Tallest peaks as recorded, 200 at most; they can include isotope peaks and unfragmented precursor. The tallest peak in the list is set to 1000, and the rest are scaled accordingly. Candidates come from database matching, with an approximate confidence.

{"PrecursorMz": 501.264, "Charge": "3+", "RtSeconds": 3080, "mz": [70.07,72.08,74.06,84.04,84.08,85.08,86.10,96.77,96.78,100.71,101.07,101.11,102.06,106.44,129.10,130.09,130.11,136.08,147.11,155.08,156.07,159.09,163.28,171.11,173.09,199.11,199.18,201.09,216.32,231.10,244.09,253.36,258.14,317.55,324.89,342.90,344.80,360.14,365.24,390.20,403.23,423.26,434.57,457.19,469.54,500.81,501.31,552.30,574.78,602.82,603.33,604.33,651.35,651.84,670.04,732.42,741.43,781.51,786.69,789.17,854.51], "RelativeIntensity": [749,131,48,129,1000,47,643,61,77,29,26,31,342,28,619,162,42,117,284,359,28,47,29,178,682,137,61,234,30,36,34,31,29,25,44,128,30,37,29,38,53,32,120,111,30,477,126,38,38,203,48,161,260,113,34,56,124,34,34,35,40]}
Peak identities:
147.11 → y1+ +K
74.06 → y1++
390.20 → y3+ +NE
604.33 → y5+ +TL
732.42 → y6+ +K
423.26 → y7++ +L
552.30 → y9++ +EE
602.82 → y10++ +T
651.35 → y11++ +P
434.57 → y11+++
201.09 → b2+ +AE
129.10 → y1-H2O+
130.09 → y1-NH3+
258.14 → y2-H2O+
173.09 → a2+
171.11 → internal PT-CO
199.11 → internal PT
231.10 → internal TE
244.09 → internal NE
360.14 → internal TEE
457.19 → internal EPTE
70.07 → immonium P
84.04 → immonium E-H2O
84.08 → immonium K-NH3
86.10 → immonium L/I
101.11 → immonium K
102.06 → immonium E
85.08 → immonium K-NH3 isotope
130.11 → y1-H2O+ isotope
603.33 → y10++ isotope
651.84 → y11++ isotope
Interpretation: AEPTEELKTLNEK, probability 99%
Monoisotopic mass: 1500.7672 Da
Explained intensity: 74%
Cleavages seen: 8 of 12
Species: Bacillus subtilis
Order not fixed by the main ion series: A1-E2, T9-L10, N11-E12

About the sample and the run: Organisms in this study: Escherichia coli and Bacillus subtilis subsp. subtilis 6051-HGW. Benchmark for protein-based stable isotope probing: Escherichia coli and Bacillus subtilis pure cultures were grown to saturation labeling with glucose in which 0 to 10% was replaced by single-carbon labeled 13C2 glucose (eight levels, triplicate cultures). Proteomes were measured to test algorithms estimating 13C content of peptides. Sample conditions: strain: ATCC 6051; material: cells; medium: Bacillus minimal medium with glucose; treatment: glucose-2-13C labeling; dose: 0% 13C2 glucose (natural abundance). The sample was digested using trypsin. These are HCD spectra acquired on Q Exactive Plus.